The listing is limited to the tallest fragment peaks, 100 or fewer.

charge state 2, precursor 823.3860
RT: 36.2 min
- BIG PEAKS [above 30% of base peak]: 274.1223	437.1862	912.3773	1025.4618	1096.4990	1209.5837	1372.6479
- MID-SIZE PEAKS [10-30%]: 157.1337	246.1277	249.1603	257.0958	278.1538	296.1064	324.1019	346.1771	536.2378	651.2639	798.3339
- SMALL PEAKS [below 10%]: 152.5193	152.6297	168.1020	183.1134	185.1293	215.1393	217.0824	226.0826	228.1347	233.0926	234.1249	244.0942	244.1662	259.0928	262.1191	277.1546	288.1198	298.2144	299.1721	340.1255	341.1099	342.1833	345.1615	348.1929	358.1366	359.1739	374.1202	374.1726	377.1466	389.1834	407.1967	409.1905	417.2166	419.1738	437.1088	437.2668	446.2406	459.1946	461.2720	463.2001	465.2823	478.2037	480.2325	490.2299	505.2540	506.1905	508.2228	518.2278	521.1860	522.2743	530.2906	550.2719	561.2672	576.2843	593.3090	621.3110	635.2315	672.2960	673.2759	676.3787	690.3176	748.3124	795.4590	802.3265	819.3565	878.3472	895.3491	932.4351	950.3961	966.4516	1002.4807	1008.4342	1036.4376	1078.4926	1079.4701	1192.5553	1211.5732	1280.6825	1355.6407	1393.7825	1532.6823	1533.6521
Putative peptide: LC(cam)YIALNFDEEMK 99%
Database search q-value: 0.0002
Precursor neutral mass: 1644.757 Da
Peak labels: b(2) = 274.1223 | y(9) = 1096.4990 | b(3) = 437.1862 | y(11) = 1372.6479 | y(8) = 1025.4618 | y(7) = 912.3773 | y(10) = 1209.5837 | a(2) = 246.1277 | y(6) = 798.3339 | int. C(cam)Y-CO = 296.1064 | y(4) = 536.2378 | y(5) = 651.2639 | int. IA-CO = 157.1337 | int. C(cam)Y = 324.1019 | int. YI-CO = 249.1603 | y(2) = 278.1538 | int. C(cam)YIA = 508.2228 | y(3)-H2O = 389.1834 | y(3) = 407.1967 | int. YIA = 348.1929 | int. YI = 277.1546 | b(5) = 621.3110 | y(4)-H2O = 518.2278 | y(7)-NH3 = 895.3491 | a(4) = 522.2743 | int. IA = 185.1293 | a(3) = 409.1905 | b(4) = 550.2719 | int. NFDE = 506.1905 | int. DEE = 374.1202 | int. FDEE = 521.1860 | int. NF = 262.1191 | y(9)-NH3 = 1079.4701 | a(5) = 593.3090 | int. ALN = 299.1721 | int. LN = 228.1347 | int. NF-CO = 234.1249 | int. EE = 259.0928 | int. ALNF = 446.2406 | y(12) = 1532.6823 | y(9)-H2O = 1078.4926 | y(10)-NH3 = 1192.5553 | int. NFD = 377.1466 | int. LNFD = 490.2299 | b(3)-H2O = 419.1738 | y(8)-NH3 = 1008.4342 | int. IAL = 298.2144

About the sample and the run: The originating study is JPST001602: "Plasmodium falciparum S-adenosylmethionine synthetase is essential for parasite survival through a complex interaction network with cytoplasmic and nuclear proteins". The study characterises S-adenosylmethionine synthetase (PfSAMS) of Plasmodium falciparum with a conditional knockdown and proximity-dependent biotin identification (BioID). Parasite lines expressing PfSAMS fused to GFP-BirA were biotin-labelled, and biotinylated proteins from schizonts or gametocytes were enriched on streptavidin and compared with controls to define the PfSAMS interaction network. Conditions of this sample: organism: Plasmodium falciparum; strain: NF54; extract: streptavidin pull-down of biotinylated proteins; method: nanoLC-MS/MS Orbitrap Exploris 480 DDA positive mode. The digesting enzyme was trypsin. Dissociation method: HCD.